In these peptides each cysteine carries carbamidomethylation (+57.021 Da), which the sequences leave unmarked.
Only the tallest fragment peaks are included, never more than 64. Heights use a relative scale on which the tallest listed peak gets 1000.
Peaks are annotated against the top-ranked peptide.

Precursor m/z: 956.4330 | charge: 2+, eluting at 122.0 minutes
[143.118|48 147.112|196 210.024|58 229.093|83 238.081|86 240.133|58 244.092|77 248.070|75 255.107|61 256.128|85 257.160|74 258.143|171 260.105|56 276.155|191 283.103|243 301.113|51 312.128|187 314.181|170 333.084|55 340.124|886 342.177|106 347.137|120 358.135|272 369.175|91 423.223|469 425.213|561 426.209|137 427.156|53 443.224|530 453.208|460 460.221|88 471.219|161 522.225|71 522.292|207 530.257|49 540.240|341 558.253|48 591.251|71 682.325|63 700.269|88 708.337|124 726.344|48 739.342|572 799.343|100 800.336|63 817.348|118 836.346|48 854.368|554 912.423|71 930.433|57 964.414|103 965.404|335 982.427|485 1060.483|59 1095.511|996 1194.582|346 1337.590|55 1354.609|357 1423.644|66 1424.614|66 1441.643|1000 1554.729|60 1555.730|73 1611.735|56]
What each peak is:
y12: 1441.643
y9: 1095.511
b5-H2O: 340.124
y6: 739.342
y7: 854.368
a6: 443.224
y8: 982.427
y3: 423.223
b6-H2O: 453.208
y11: 1354.609
y10: 1194.582
b7-H2O: 540.240
y8-NH3: 965.404
b5: 358.135
b4-H2O: 283.103
y4: 522.292
y1: 147.112
y2: 276.155
y2-H2O: 258.143
b6: 471.219
internal SCV: 347.137
b9: 817.348
y8-H2O: 964.414
b9-H2O: 799.343
internal ISCV: 460.221
b8-H2O: 700.269
internal GGGG: 229.093
b3: 244.092
internal SC: 248.070
y13 isotope: 1555.730
b10-H2O: 912.423
y12-NH3: 1424.614
y5: 682.325
y13: 1554.729
b10: 930.433
internal CV: 260.105
y14: 1611.735
internal DGC: 333.084
y11-NH3: 1337.590
b4: 301.113
a7: 530.257
b7: 558.253
Peptide call: EGGGGISCVLQDGCVFEK, probability 99%
Elemental formula: C79H126N22O29S2 | Calculated monoisotopic mass: 1910.8502 Da | Precursor mass error: +0.6 ppm | Bonds covered: 15 of 17 | Source protein: Oxygen-dependent coproporphyrinogen-III oxidase, mitochondrial (CPOX, P36551) | Protein's organism: Homo sapiens | Observed mass: 1910.851 Da | Residues whose order the peaks leave open: E1-G3

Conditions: Organisms in this study: Homo sapiens and Mus musculus. The protease used was trypsin. Source instrument: Q Exactive.